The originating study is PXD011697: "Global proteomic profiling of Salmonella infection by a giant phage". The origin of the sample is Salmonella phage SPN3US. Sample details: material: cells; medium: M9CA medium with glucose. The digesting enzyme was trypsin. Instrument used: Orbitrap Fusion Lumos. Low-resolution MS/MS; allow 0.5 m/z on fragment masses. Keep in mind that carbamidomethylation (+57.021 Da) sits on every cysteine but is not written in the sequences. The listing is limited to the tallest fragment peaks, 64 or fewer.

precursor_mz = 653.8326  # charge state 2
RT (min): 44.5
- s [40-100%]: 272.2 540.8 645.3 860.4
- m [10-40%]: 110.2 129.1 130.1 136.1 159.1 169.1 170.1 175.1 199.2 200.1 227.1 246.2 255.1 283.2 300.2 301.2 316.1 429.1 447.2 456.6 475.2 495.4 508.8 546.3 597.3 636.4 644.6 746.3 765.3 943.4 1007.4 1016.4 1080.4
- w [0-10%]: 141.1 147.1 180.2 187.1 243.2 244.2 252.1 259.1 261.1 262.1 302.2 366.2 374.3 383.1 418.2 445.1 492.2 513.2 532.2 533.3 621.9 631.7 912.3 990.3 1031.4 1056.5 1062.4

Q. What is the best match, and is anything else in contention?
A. WLM[Oxidation]NTVATQAR, very high, 99%

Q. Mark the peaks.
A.
* 645.3 = y6
* 272.2 = a2
* 860.4 = y8
* 546.3 = y5
* 1007.4 = y9
* 175.1 = y1
* 746.3 = y7
* 475.2 = y4
* 246.2 = y2
* 300.2 = b2
* 429.1 = b3-H2O
* 447.2 = b3
* 374.3 = y3
* 990.3 = y9-NH3

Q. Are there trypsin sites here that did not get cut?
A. No missed sites.

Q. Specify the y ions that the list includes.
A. y1, y2, y3, y4, y5, y6, y7, y8 and y9.

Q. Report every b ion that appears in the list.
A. b2 and b3.